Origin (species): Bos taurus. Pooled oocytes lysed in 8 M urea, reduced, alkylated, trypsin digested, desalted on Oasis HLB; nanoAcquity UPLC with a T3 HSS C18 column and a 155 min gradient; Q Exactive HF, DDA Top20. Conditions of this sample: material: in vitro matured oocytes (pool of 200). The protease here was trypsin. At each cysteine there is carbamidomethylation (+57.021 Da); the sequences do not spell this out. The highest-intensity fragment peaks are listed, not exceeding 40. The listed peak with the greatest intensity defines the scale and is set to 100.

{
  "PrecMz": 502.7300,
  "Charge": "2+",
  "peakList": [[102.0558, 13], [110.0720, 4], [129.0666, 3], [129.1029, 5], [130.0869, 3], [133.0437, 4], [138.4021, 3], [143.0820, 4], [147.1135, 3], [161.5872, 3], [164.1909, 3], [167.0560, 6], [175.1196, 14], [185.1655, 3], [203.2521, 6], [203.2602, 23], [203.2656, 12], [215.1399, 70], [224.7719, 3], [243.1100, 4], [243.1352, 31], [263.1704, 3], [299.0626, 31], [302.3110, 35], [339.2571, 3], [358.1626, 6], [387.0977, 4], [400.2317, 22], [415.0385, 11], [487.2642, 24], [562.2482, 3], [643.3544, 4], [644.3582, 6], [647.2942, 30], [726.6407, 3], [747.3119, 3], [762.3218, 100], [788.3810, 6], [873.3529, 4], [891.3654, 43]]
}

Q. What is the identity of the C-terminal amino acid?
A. Arginine [R].

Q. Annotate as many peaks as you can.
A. {"y1 +R": 175.1196, "y3 +PQ": 400.2317, "y4 +S": 487.2642, "y5 +C": 647.2942, "y6 +D": 762.3218, "y7 +E": 891.3654, "b2 +LE": 243.1352, "b3 +D": 358.1626, "y7-H2O": 873.3529, "a2": 215.1399, "imm. E": 102.0558, "imm. C(cam)": 133.0437}

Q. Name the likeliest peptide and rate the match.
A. LEDCSPQR (99%)

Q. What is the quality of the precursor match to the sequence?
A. The calculated m/z equals 502.7269; accordingly, the error equals +6.1 ppm.

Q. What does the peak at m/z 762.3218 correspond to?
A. Peak m/z 762.3218 -> y6: the last 6 residues (DCSPQR), charge 1+.

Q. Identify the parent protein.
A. Tetraspanin-6 (TSPAN6, Q32KU6), residues 180 to 187.